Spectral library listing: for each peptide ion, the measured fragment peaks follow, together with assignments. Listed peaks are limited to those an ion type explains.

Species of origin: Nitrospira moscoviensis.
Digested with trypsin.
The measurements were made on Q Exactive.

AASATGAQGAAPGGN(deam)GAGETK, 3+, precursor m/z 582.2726
(444.705 100%) y10++
(888.401 74%) y10
(791.351 72%) y9
(562.282 64%) y6
(248.159 36%) y2
(143.081 33%) b2
(212.102 28%) b3-H2O
(155.081 27%) internal-PG
(734.329 26%) y8
(327.127 23%) internal-PGGN(deam)
(697.327 21%) b9-H2O
(715.328 21%) b9
(129.101 20%) y1-H2O
(230.112 20%) b3
(159.075 19%) internal-AS
(283.138 19%) b4-H2O
(131.080 19%) internal-AS-CO
(147.111 18%) y1
(677.308 17%) y7
(127.086 14%) internal-PG-CO
(434.222 13%) y4
(358.173 12%) internal-TGAQ
(130.085 12%) y1-NH3
(870.392 11%) y10-H2O
(512.245 11%) b7-H2O
(257.123 11%) internal-GAQ
(242.113 11%) internal-SAT-H2O
(441.208 11%) b6-H2O
(200.102 10%) internal-AQ
(768.362 10%) b10-H2O
(187.070 8%) internal-GE
(959.442 7%) y11
(129.065 7%) internal-GA
(260.122 7%) internal-SAT
(773.339 7%) y9-H2O
Probability correct: 0.99